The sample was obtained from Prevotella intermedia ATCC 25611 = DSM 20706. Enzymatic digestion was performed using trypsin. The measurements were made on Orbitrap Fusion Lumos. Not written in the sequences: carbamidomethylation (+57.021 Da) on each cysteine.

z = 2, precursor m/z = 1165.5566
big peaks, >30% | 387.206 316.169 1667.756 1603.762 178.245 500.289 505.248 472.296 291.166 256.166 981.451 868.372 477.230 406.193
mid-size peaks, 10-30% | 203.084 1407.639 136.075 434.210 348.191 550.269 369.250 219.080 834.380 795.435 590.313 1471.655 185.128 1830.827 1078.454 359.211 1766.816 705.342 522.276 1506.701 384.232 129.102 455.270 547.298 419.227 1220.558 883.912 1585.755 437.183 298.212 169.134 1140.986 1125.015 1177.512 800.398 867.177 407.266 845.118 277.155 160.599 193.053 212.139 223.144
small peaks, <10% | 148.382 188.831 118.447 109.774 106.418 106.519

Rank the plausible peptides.
1. MALALYPVSM(ox)QQIM(diox)DIADSGK - good, 90%

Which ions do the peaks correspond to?
y(3)+ = 291.166, y(4)+ = 406.193, y(5)+ = 477.230, y(6)+ = 590.313, y(7)+ = 705.342, y(8)+ = 868.372, y(9)+ = 981.451, y(13)+ = 1471.655, y(15)+ = 1667.756, y(15)++ = 834.380, y(16)+ = 1830.827, b(2)+ = 203.084, b(3)+ = 316.169, b(4)+ = 387.206, b(5)+ = 500.289, y(1)-H2O+ = 129.102, y(11)-NH3+ = 1220.558, y(13)-CH4SO+ = 1407.639, y(14)-CH4SO+ = 1506.701, y(15)-CH4SO+ = 1603.762, y(16)-CH4SO+ = 1766.816, a(4)+ = 359.211, a(5)+ = 472.296, AL internal = 185.128, ALA internal = 256.166, LY internal = 277.155, LAL internal = 298.212, ALY internal = 348.191, ALAL internal = 369.250, Imm-Y = 136.075

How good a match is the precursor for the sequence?
The m/z should be 1165.5575 in theory, so the error is -0.7 ppm.

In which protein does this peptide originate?
DUF1015 domain-containing protein (CTM62_02790, A0A2D3L5B7), residues 372 to 392 (shared; other genes: 8).